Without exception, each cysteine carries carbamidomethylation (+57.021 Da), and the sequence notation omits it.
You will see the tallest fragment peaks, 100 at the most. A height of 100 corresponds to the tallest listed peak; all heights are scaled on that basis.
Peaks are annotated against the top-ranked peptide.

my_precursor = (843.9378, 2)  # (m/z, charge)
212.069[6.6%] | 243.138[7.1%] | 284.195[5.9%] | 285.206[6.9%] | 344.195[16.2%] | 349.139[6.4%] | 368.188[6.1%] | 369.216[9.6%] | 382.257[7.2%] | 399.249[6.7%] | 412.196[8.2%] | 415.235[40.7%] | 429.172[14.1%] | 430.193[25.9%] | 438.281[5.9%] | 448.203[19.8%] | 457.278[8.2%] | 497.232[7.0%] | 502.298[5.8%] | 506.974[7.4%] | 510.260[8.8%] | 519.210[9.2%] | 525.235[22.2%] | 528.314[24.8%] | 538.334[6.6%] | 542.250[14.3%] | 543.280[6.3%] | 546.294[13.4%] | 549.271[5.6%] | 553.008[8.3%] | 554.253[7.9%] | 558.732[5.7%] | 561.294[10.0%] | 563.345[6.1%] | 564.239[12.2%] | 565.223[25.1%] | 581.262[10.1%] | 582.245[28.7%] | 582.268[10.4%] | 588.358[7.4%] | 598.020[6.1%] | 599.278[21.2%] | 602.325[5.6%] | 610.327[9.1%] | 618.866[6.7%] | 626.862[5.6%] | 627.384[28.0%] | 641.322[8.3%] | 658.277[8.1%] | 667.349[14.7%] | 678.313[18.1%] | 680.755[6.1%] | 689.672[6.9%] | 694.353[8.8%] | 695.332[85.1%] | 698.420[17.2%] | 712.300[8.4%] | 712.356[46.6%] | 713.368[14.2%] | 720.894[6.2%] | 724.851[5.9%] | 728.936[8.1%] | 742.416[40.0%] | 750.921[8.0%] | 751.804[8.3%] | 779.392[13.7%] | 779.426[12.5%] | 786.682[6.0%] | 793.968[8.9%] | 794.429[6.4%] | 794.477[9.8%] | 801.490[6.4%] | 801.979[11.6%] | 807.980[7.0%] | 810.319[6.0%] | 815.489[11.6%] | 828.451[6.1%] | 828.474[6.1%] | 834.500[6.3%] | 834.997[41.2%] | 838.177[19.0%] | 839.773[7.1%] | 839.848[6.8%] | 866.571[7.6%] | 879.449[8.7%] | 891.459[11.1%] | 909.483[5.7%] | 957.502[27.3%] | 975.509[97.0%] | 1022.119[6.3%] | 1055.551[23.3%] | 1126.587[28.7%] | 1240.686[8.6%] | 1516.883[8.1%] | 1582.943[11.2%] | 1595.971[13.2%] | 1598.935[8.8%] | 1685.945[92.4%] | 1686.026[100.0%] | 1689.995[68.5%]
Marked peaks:
int LGI: 284.195
int PVF: 344.195
int PVFA: 415.235
b(4): 429.172
y(4)-H2O: 430.193
y(4): 448.203
int IPVF: 457.278
b(5)-NH3: 525.235
int PVFAI: 528.314
y(5)-H2O: 543.280
b(6)-H2O: 581.262
b(6): 599.278
int PVFAIV: 627.384
b(7)-H2O: 694.353
b(7)-NH3: 695.332
b(7): 712.356
y(7): 779.392
b(9)-NH3: 891.459
y(9)-H2O: 957.502
y(9): 975.509
b(10): 1055.551
b(11): 1126.587
y(12)-H2O: 1240.686
Leading candidate: EANNLGIPVFAIVDTN, probability 0.98
Modified residues: none
Elemental formula: C75H119N19O25
Precursor error: -0.8 ppm
Intensity explained: 37%
Bond coverage: 7 of 15
Organism: Escherichia coli

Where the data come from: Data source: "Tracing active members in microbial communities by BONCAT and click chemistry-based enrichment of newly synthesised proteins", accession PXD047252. The study covers Saccharomyces cerevisiae and Escherichia coli str. K-12 substr. W3110. Sample conditions: extract: newly synthesised protein eluate (amino acid-blocked streptavidin beads). For digestion, trypsin was used. Instrument of acquisition: Bruker Daltonics timsTOF series.